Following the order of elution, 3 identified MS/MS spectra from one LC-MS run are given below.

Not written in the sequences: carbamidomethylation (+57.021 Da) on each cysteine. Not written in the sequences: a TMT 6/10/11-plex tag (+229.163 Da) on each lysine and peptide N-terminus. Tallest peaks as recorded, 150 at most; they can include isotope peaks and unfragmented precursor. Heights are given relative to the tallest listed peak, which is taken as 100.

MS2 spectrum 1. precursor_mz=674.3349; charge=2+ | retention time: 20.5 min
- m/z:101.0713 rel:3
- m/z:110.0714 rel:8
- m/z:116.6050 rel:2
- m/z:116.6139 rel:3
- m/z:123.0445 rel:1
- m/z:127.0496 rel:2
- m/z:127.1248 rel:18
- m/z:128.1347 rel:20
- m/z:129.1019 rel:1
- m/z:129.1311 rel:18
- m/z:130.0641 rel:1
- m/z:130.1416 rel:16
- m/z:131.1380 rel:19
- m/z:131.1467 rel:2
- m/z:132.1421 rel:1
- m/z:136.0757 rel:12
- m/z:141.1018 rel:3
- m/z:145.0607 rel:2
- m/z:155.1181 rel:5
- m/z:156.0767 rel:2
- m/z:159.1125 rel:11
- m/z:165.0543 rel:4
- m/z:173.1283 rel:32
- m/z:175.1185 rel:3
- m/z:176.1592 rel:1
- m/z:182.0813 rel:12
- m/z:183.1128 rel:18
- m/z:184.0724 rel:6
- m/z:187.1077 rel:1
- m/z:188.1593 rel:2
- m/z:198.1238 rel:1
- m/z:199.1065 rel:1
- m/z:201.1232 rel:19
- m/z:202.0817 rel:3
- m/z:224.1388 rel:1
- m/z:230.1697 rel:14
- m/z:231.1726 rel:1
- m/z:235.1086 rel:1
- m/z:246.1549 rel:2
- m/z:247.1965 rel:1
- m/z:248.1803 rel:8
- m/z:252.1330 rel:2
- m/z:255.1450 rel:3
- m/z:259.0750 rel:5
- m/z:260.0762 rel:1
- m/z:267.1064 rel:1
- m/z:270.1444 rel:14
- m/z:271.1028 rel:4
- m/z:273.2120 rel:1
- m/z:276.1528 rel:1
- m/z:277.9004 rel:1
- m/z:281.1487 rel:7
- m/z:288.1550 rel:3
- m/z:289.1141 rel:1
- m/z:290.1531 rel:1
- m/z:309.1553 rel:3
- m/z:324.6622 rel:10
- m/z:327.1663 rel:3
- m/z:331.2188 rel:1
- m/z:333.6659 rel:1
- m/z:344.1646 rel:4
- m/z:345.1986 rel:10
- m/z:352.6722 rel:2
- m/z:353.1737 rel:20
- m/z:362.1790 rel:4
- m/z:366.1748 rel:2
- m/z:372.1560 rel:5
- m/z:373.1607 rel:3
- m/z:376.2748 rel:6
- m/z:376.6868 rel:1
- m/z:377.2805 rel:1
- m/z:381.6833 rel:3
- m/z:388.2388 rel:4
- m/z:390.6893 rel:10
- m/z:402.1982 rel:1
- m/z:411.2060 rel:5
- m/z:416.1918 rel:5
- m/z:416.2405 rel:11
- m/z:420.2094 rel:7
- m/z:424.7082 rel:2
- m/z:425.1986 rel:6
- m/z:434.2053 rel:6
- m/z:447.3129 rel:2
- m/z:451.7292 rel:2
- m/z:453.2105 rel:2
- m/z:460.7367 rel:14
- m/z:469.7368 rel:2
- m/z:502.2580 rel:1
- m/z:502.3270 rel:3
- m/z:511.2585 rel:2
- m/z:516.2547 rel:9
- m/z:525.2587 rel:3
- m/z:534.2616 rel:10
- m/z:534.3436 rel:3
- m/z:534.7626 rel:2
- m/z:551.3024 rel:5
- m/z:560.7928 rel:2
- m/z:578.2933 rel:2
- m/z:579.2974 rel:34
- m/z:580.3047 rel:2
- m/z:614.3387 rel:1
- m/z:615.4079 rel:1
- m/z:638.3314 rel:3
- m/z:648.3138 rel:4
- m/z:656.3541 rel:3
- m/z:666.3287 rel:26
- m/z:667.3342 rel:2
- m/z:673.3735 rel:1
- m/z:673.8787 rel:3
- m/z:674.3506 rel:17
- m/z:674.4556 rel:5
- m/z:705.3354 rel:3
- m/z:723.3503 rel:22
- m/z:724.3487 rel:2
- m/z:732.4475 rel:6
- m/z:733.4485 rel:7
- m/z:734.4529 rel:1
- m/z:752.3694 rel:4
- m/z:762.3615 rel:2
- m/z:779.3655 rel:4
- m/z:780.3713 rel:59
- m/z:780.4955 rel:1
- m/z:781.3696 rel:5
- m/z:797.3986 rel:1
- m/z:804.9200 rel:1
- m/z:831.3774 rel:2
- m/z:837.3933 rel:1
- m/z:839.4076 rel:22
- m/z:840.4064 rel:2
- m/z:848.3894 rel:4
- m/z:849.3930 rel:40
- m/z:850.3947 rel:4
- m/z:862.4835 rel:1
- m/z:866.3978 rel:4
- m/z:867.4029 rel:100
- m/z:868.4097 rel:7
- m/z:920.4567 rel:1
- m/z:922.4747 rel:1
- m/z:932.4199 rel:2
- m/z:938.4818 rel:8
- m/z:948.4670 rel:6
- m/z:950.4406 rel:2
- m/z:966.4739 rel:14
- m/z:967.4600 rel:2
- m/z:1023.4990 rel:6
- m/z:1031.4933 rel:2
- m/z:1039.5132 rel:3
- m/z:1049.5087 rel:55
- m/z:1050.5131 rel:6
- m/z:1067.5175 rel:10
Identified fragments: y1 +Y 182.0813, y2 +V 281.1487, b1 +D 345.1986, b3 +AY 579.2974, b4 +S 666.3287, b5 +G 723.3503, b6 +G 780.3713, b7 +S 867.4029, b8 +V 966.4739, b9 +T 1067.5175, b4-H2O 648.3138, b5-H2O 705.3354, b6-H2O 762.3615, b7-H2O 849.3930, b8-H2O 948.4670, b9-H2O 1049.5087, a2 388.2388, a3 551.3024, a4 638.3314, a7 839.4076, a8 938.4818, internal-SG-H2O 127.0496, internal-SG 145.0607, internal-SV-CO 159.1125, internal-VT-CO 173.1283, internal-VT-H2O 183.1128, internal-SGG-H2O 184.0724, internal-SV 187.1077, internal-VT 201.1232, internal-SGG 202.0817, internal-AY 235.1086, internal-SVT-H2O 270.1444, internal-SVT 288.1550, internal-SGGS 289.1141, imm Y 136.0757, tag ion 230.1697, reporter ion 127.1248, reporter ion 128.1347, reporter ion 129.1311, reporter ion 130.1416, reporter ion 131.1380, reporter ion 131.1467, reporter ion 13C 132.1421, tag ion 13C 231.1726, b3 13C 580.3047, b4 13C 667.3342, b5 13C 724.3487, b6 13C 781.3696, a7 13C 840.4064, b7-H2O 13C 850.3947, b7 13C 868.4097, b9-H2O 13C 1050.5131
Proposed peptide: DAYSGGSVTVY
Confidence in the match: 0.99
Other candidates: none

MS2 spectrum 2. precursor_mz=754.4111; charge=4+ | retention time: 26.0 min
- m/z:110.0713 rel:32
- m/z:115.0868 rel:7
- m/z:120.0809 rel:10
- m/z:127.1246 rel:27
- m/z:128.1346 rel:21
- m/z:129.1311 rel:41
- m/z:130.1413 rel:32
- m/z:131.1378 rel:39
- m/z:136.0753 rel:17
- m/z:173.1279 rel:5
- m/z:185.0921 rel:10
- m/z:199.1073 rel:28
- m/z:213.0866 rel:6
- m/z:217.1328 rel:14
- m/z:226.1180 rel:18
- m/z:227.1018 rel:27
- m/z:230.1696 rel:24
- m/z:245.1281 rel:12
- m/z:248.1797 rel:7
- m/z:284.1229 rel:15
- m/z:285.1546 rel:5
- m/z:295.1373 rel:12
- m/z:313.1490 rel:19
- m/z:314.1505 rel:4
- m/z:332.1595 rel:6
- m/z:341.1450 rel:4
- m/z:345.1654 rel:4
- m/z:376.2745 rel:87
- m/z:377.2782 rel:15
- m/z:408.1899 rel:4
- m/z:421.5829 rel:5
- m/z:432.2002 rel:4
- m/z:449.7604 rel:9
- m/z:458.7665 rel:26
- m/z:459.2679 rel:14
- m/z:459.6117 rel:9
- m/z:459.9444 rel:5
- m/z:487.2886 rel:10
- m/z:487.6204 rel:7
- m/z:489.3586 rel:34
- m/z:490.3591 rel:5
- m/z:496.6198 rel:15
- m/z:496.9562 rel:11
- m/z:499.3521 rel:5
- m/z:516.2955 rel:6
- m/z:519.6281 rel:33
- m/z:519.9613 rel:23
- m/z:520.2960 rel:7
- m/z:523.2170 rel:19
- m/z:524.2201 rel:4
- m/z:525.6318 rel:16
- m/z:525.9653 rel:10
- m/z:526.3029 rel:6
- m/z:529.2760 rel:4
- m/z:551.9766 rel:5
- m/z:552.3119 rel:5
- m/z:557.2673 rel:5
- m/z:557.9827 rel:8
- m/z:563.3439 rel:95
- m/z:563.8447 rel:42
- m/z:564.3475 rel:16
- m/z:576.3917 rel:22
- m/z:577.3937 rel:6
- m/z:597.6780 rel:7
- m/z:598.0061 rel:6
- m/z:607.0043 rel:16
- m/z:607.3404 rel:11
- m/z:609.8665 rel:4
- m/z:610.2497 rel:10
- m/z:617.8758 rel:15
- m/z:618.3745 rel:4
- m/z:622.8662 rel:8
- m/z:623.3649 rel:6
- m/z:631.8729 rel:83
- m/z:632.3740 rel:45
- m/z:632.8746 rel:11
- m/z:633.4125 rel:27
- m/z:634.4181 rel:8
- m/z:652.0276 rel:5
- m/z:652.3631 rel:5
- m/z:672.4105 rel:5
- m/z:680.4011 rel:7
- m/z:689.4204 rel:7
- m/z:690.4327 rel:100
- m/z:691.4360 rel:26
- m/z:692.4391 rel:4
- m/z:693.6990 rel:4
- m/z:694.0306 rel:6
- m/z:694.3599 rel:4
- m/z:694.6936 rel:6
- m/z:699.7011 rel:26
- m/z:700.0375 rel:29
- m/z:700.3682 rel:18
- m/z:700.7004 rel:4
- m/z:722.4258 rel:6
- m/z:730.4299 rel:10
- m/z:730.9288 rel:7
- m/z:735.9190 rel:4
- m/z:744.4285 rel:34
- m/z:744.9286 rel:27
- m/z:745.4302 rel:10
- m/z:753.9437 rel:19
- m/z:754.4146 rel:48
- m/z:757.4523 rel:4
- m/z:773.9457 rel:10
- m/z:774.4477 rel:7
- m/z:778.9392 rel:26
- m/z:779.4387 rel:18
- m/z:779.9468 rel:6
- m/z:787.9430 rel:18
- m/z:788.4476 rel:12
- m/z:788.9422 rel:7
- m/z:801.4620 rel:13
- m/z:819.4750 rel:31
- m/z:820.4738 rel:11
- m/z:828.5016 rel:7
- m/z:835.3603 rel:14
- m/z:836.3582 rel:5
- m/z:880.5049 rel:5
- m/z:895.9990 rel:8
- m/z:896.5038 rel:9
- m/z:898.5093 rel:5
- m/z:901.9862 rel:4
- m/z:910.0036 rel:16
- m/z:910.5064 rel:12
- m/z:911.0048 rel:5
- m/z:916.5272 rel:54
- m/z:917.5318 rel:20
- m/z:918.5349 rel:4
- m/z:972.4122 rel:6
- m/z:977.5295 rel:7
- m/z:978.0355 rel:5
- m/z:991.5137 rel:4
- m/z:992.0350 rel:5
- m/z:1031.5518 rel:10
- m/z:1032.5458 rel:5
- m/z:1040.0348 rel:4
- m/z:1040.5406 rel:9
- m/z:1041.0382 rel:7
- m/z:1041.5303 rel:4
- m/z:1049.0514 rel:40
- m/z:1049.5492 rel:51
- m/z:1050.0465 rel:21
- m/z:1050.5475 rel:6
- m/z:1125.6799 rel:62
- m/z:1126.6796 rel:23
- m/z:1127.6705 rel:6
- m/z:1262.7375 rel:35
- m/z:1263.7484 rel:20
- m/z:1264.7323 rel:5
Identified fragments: y1 +K 376.2745, y2 +I 489.3586, y3 +S 576.3917, y4 +G 633.4125, y5 +G 690.4327, y6 +E 819.4750, y7 +P 916.5272, y7 2+ 458.7665, y8 +D 1031.5518, b2 +IR 499.3521, b8 1125.6799, b8 2+ 563.3439, b9 +H 1262.7375, b9 2+ 631.8729, b9 3+ 421.5829, b10 2+ +P 680.4011, b11 2+ +Q 744.4285, b11 3+ 496.6198, b12 2+ +S 787.9430, b12 3+ 525.6318, b13 3+ +P 557.9827, b14 2+ +F 910.0036, b14 3+ 607.0043, b16 2+ +YD 1049.0514, b16 3+ 699.7011, y6-H2O 801.4620, y7-H2O 898.5093, y7-H2O 2+ 449.7604, b9-H2O 2+ 622.8662, b11-NH3 2+ 735.9190, b12-H2O 2+ 778.9392, b16-H2O 2+ 1040.0348, b16-NH3 2+ 1040.5406, internal-SP 185.0921, internal-PE-CO 199.1073, internal-DP 213.0866, internal-PF-CO 217.1328, internal-PQ 226.1180, internal-PE 227.1018, internal-PF 245.1281, internal-PEG 284.1229, internal-PQS-H2O 295.1373, internal-PQS 313.1490, internal-SPF-H2O 314.1505, internal-SPF 332.1595, internal-PEGG 341.1450, internal-PFY 408.1899, internal-PFYD 523.2170, internal-PQSPF 557.2673, imm H 110.0713, imm F 120.0809, imm Y 136.0753, tag ion 230.1696, reporter ion 127.1246, reporter ion 128.1346, reporter ion 129.1311, reporter ion 130.1413, reporter ion 131.1378, y1 13C 377.2782, y7 2+ 13C 459.2679, y2 13C 490.3591, b11 3+ 13C 496.9562, internal-PFYD 13C 524.2201, b12 3+ 13C 525.9653, b12 3+ 13C2 526.3029, b8 2+ 13C 563.8447, b8 2+ 13C2 564.3475, y3 13C 577.3937, b14 3+ 13C 607.3404, b9-H2O 2+ 13C 623.3649, b9 2+ 13C 632.3740, b9 2+ 13C2 632.8746, y4 13C 634.4181, y5 13C 691.4360, y5 13C2 692.4391, b16 3+ 13C 700.0375, b16 3+ 13C2 700.3682, b16 3+ 13C3 700.7004, b11 2+ 13C 744.9286, b11 2+ 13C2 745.4302, b12-H2O 2+ 13C 779.4387, b12-H2O 2+ 13C2 779.9468, b12 2+ 13C 788.4476, b12 2+ 13C2 788.9422, y6 13C 820.4738, b14 2+ 13C 910.5064, b14 2+ 13C2 911.0048, y7 13C 917.5318, y7 13C2 918.5349, b16-NH3 2+ 13C 1041.0382, b16 2+ 13C 1049.5492, b16 2+ 13C2 1050.0465, b16 2+ 13C3 1050.5475, b8 13C 1126.6796, b9 13C 1263.7484
Proposed peptide: IRPLTSLDHPQSPFYDPEGGSIK as its M+2 isotope
Confidence in the match: 0.99
Other candidates: none

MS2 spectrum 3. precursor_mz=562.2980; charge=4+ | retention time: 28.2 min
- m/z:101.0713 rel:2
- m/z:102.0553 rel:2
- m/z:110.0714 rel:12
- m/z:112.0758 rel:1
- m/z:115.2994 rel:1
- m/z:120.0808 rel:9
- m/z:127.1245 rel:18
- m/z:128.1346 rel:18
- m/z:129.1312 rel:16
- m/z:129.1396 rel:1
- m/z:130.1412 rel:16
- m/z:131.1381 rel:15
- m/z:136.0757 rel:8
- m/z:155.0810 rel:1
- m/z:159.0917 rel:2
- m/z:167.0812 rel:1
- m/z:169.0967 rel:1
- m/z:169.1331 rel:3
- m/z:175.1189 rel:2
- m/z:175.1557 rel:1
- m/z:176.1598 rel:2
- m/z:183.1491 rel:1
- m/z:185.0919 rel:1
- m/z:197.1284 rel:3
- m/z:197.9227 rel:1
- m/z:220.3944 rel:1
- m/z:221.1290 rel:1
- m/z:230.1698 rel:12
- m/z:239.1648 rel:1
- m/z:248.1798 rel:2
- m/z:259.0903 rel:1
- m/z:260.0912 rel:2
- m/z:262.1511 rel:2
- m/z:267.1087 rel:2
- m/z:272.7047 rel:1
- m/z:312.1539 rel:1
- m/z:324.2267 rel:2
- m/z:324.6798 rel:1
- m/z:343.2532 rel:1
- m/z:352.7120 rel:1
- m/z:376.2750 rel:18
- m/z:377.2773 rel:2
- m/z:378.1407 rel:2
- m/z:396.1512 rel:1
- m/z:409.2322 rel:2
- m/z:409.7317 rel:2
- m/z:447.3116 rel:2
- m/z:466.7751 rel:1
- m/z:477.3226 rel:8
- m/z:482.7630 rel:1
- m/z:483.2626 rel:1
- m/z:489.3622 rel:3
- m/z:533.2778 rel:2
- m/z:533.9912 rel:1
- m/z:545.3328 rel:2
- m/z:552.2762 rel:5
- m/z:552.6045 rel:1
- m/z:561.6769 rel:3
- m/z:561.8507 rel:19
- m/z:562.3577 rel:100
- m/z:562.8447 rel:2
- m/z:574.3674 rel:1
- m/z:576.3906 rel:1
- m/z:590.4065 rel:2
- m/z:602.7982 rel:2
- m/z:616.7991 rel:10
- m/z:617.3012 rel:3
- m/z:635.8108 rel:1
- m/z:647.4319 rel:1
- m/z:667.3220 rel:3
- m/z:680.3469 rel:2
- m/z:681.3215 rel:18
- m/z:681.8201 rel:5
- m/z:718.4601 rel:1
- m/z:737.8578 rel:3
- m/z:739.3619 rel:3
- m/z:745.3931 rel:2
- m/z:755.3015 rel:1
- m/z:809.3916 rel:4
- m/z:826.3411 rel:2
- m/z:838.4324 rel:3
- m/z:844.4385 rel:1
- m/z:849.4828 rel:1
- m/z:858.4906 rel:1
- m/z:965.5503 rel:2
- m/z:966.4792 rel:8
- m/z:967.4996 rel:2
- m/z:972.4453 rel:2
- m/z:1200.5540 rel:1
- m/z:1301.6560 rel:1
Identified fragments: y1 +K 376.2750, y2 +T 477.3226, y2 2+ 239.1648, y3 +V 576.3906, y6 +DGT 849.4828, b3 +TDS 533.2778, b4 +F 680.3469, b5 +E 809.3916, b6 +Y 972.4453, b8 +ID 1200.5540, internal-DPV 312.1539, imm E 102.0553, imm F 120.0808, imm Y 136.0757, tag ion 230.1698, reporter ion 127.1245, reporter ion 128.1346, reporter ion 129.1312, reporter ion 129.1396, reporter ion 130.1412, reporter ion 131.1381, y1 13C 377.2773
Proposed peptide: TDSFEYIDPVDGTVTK as its M+1 isotope
Confidence in the match: 0.99
Other candidates: none

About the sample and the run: Sampled organism(s): Gallus gallus. The sample: strain: specific-pathogen-free chicken; material: bursa of Fabricius; fraction: 5. Digestion: trypsin. The measurements used Q Exactive Plus as the mass spectrometer and HCD for fragmentation.